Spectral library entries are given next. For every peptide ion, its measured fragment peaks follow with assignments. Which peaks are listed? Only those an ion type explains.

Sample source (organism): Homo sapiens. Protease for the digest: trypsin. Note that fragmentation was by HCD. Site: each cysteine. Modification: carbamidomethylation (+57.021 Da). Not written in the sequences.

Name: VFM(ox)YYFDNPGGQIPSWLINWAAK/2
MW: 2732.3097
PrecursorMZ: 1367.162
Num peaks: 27
136.075 3 Y immonium
218.149 4 y(2)
289.187 24 y(3)
295.111 7 internal FM(ox)
327.134 4 internal YY
330.182 4 b(3)-CH4SO
340.163 7 internal PGGQ
394.178 33 b(3)
453.245 5 internal PGGQI
458.177 13 internal FM(ox)Y
474.170 5 internal M(ox)YY
475.267 7 y(4)
484.256 6 internal IPSW
557.242 21 b(4)
589.308 37 y(5)
621.240 7 internal FM(ox)YY
702.397 26 y(6)
720.305 18 b(5)
815.474 18 y(7)
867.370 5 b(6)
1001.562 5 y(8)
1096.450 8 b(8)
1185.644 100 y(10)
1298.730 15 y(11)
1483.816 6 y(13)
1531.652 5 b(13)-NH3
1637.860 33 y(15)
ID confidence: secure, 99%

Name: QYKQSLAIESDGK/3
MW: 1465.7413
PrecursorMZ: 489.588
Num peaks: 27
129.102 31 y(1)-H2O
147.113 8 y(1)
157.133 22 internal LA-CO
185.128 11 internal LA
186.123 8 y(2)-H2O
204.134 61 y(2)
215.139 7 internal IE-CO
243.134 10 internal IE
309.156 11 b(5)-H2O++
319.161 16 y(3)
324.664 10 y(6)++
365.698 8 b(6)-H2O++
388.179 7 y(4)-H2O
406.193 57 y(4)
483.584 13 p-H2O+++
517.225 37 y(5)-H2O
531.257 9 b(4)-NH3
535.236 100 y(5)
617.303 8 b(5)-H2O
618.289 25 b(5)-NH3
635.313 10 b(5)
648.319 76 y(6)
719.356 93 y(7)
731.373 13 b(6)-NH3
801.425 13 b(7)-H2O
802.413 17 b(7)-NH3
819.434 8 b(7)
ID confidence: secure, 99%

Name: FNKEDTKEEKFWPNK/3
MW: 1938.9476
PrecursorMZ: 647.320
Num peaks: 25
120.081 100 F immonium
129.103 90 y(1)-H2O
147.113 17 y(1)
245.093 18 b(2)-NH3
261.156 15 y(2)
262.119 21 b(2)
341.182 15 y(3)-NH3
358.209 71 y(3)
544.288 18 y(4)
560.284 13 y(13)+++
598.302 30 y(14)+++
634.285 30 b(5)
641.652 43 p-NH3+++
653.846 30 y(10)++
691.358 22 y(5)
711.358 12 y(11)++
766.880 18 y(12)-H2O++
767.368 15 y(12)-NH3++
775.879 38 y(12)++
791.880 14 b(12)++
839.926 48 y(13)++
840.428 59 y(13)++ isotope
896.956 12 y(14)++
948.493 15 y(7)
1077.544 13 y(8)
ID confidence: probable, 90%